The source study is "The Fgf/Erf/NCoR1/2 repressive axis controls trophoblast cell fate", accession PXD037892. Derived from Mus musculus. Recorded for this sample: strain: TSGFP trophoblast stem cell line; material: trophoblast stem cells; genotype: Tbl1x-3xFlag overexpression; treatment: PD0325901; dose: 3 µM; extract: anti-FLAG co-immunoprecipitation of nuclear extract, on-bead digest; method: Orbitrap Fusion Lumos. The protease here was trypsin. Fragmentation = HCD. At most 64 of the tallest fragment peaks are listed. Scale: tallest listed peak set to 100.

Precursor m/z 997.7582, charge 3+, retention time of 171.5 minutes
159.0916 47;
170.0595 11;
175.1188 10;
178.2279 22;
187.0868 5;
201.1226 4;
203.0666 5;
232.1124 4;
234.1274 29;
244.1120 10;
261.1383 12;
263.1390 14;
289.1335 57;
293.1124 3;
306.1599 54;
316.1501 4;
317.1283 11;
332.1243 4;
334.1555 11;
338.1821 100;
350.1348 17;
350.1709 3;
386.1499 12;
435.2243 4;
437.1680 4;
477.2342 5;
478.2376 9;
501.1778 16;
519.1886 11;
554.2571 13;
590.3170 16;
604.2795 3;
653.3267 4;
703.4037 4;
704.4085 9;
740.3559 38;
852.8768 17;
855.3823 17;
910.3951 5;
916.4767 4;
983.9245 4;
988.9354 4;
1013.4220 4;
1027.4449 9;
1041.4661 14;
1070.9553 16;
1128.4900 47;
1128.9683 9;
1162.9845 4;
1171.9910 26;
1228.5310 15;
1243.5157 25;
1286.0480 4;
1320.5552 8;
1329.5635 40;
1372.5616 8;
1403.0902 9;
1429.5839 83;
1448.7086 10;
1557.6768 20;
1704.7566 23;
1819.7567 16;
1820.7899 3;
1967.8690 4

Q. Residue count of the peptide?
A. Residues: 25.

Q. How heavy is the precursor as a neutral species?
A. 2990.253 Da [(m/z − 1.00728) × 3].

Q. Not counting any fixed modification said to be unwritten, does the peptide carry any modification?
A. None.

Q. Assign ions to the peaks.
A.
175.1188	y1 +R
338.1821	y2 +Y
554.2571	y4 +TD
653.3267	y5 +V
740.3559	y6 +S
855.3823	y7 +D
1041.4661	y8 +W
1128.4900	y9 +S
1243.5157	y10 +D
1372.5616	y11 +E
1429.5839	y12 +G
1557.6768	y13 +K
1704.7566	y14 +F
852.8768	y14^2
1819.7567	y15 +D
910.3951	y15^2
983.9245	y16^2 +F
1027.4449	y17^2 +S
1070.9553	y18^2 +S
1171.9910	y20^2 +SD
1228.5310	y21^2 +L
1286.0480	y22^2 +D
1329.5635	y23^2 +S
1403.0902	y24^2 +F
334.1555	b2 +WF
1162.9845	y20-H2O^2
1320.5552	y23-H2O^2
306.1599	a2
201.1226	int(LS)
203.0666	int(SD)
316.1501	int(SDL)
332.1243	int(FSD-H2O)
350.1348	int(FSD)
437.1680	int(DSSF)
159.0916	imm W

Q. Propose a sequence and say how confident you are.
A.
1. WFSDLSDSSFDFKGEDSWDSVTDYR | 99%

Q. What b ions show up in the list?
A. b2.

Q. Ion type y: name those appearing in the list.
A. y1, y2, y4, y5, y6, y7, y8, y9, y10, y11, y12, y13, y14, y15, y16, y17, y18, y20, y21, y22, y23 and y24.

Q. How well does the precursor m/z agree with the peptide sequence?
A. The calculated m/z comes out at 997.7579, for an error of +0.3 ppm.